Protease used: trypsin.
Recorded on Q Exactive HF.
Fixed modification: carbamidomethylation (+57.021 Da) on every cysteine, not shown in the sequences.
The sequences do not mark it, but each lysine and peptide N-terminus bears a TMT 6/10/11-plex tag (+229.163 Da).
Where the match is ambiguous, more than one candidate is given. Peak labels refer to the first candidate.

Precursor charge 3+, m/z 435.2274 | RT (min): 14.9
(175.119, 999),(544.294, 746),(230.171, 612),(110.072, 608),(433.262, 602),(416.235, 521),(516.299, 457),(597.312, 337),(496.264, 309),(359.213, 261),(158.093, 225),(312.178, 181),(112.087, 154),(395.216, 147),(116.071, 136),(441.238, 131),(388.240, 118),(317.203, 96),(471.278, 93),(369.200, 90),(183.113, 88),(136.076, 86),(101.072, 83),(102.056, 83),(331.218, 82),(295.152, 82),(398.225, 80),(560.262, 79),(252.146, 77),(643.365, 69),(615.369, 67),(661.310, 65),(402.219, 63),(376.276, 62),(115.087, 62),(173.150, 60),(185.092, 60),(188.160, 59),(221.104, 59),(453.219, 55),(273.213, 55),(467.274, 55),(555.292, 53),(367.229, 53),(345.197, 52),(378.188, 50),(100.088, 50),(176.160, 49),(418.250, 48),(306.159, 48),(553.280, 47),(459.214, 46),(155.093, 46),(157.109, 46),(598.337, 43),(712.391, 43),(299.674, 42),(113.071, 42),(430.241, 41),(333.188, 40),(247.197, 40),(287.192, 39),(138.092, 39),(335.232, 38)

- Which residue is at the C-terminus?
  Arginine (R).

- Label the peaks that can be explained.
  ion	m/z
y1	175.119
y2	312.178
y3	459.214
y4	560.262
y5	661.310
b1	359.213
b2	416.235
b3	544.294
b4	643.365
y1-H2O	157.109
y1-NH3	158.093
y2-NH3	295.152
y3-CH4SO	395.216
y4-CH4SO	496.264
y5-CH4SO	597.312
b2-H2O	398.225
a1	331.218
a2	388.240
a3	516.299
a4	615.369
immonium Q	101.072
immonium E	102.056
immonium H	110.072
immonium R-NH3	112.087
cleaved tag	230.171

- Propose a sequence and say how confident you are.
  EGQVTTM[Oxidation]HR (secure)